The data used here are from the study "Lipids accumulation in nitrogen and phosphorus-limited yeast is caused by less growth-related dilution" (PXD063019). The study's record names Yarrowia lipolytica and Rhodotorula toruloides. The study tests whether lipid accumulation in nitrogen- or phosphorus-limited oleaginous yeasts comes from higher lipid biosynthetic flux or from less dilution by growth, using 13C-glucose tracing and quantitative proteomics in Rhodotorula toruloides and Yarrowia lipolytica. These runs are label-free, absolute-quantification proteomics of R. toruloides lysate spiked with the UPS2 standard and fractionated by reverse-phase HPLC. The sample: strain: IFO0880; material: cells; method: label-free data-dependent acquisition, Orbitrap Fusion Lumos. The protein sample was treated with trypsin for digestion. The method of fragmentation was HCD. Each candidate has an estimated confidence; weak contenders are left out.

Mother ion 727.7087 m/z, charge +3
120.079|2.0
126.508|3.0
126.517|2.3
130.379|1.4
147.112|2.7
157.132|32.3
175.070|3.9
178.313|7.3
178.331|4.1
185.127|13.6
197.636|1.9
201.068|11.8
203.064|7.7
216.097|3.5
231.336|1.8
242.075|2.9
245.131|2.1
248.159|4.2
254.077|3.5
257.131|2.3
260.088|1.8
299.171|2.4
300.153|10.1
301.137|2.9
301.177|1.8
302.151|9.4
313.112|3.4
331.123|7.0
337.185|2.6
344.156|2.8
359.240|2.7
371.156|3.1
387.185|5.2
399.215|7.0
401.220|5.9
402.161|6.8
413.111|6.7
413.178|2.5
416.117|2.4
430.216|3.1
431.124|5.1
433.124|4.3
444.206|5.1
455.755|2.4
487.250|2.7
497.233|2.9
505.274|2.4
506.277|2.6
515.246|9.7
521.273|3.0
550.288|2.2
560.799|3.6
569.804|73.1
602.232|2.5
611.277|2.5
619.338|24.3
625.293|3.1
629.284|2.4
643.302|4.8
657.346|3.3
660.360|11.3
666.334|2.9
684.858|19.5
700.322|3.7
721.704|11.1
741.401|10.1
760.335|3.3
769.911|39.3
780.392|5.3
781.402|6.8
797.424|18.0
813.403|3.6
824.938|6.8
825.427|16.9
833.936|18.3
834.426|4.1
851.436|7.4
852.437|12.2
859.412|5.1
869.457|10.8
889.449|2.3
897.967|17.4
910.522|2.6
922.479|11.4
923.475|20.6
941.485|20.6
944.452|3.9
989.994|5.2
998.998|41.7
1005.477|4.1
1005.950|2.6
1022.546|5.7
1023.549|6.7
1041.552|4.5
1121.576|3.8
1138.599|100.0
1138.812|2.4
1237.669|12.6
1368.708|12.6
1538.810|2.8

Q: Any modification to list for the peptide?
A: No, none to report.

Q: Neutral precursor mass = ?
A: 2180.104 Da, where the mass equals 3 times (m/z − 1.00728).

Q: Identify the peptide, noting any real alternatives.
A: ALDSGAQGLMVPMIHTAELAR
Estimated confidence: firm

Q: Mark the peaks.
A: {"157.132": "a2", "185.127": "b2", "216.097": "int SGA", "242.075": "int DSG-H2O", "245.131": "int LM", "260.088": "int DSG", "299.171": "int QGL", "300.153": "b3", "302.151": "int GLM", "331.123": "int DSGA", "344.156": "int SGAQ", "359.240": "y3", "387.185": "b4", "399.215": "y7^2", "401.220": "int GLMV", "444.206": "b5", "455.755": "y8^2", "487.250": "a6", "497.233": "b6-H2O", "515.246": "b6", "521.273": "y9^2", "560.799": "y10-H2O^2", "569.804": "y10^2", "619.338": "y11^2", "625.293": "b7-H2O", "643.302": "b7", "660.360": "y6", "666.334": "y19^3", "684.858": "y12^2", "700.322": "b8", "721.704": "precursor-H2O^3", "741.401": "y13^2", "769.911": "y14^2", "780.392": "y7-NH3", "797.424": "y7", "813.403": "b9", "824.938": "y15-H2O^2", "825.427": "y15-NH3^2", "833.936": "y15^2", "869.457": "y16^2", "889.449": "y17-NH3^2", "897.967": "y17^2", "941.485": "y18^2", "944.452": "b10", "989.994": "y19-H2O^2", "998.998": "y19^2", "1023.549": "y9-H2O", "1041.552": "y9", "1121.576": "y10-NH3", "1138.599": "y10", "1237.669": "y11", "1368.708": "y12", "1538.810": "y14"}
Further peaks fit a co-eluting peptide: DSC(nem)VAAFQWATK, 2+, precursor 726.33. Ions: y1 147.112, b2 203.064, y2 248.159, b3 431.124, y4 505.274, y7 851.436, y8 922.479